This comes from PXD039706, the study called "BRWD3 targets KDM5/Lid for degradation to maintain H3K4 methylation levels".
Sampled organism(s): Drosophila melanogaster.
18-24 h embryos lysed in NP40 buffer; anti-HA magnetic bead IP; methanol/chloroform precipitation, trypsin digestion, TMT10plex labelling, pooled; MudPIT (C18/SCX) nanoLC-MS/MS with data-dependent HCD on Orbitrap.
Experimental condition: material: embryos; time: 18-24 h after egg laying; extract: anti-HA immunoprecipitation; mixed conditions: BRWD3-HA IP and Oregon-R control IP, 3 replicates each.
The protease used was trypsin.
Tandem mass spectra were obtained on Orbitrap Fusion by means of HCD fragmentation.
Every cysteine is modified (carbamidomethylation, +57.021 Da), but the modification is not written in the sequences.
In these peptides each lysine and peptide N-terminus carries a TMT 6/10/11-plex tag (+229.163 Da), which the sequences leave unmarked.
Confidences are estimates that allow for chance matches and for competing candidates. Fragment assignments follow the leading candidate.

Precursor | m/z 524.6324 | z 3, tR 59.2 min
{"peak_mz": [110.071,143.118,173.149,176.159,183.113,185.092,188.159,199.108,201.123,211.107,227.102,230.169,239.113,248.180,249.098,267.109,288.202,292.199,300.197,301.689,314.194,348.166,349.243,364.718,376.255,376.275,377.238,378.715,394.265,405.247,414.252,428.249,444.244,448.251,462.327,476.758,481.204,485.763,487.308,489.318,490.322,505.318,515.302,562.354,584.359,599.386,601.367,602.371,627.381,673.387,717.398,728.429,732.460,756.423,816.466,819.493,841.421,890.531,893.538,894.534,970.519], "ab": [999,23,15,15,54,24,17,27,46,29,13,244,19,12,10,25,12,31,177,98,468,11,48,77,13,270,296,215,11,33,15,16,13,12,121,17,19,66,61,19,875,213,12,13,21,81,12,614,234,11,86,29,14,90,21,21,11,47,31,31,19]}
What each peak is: 376.275 [y1 +K] | 505.318 [y2 +E] | 602.371 [y3 +P] | 301.689 [y3^2] | 717.398 [y4 +D] | 816.466 [y5 +V] | 377.238 [b1 +F] | 490.322 [b2 +L] | 627.381 [b3 +H] | 314.194 [b3^2] | 756.423 [b4 +E] | 378.715 [b4^2] | 428.249 [b5^2 +V] | 970.519 [b6 +D] | 485.763 [b6^2] | 487.308 [y2-H2O] | 584.359 [y3-H2O] | 476.758 [b6-H2O^2] | 349.243 [a1] | 462.327 [a2] | 599.386 [a3] | 728.429 [a4] | 199.108 [internal PE-CO] | 227.102 [internal PE] | 239.113 [internal HE-CO] | 249.098 [internal HE-H2O] | 267.109 [internal HE] | 481.204 [internal HEVD] | 110.071 [immonium H] | 230.169 [cleaved tag]
Suggested sequence: FLHEVDPEK (confident, 99%)
PTMs: only the fixed ones
Chemical formula: C67[13C]8H116N14[15N]2O20
Error: -0.5 ppm
Explained intensity: 86%
Bond coverage: 8 of 8
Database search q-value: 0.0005
Protein: Cytosolic Prostaglandin E synthase (cPges, Q9VH95)
Residues whose order the peaks leave open: none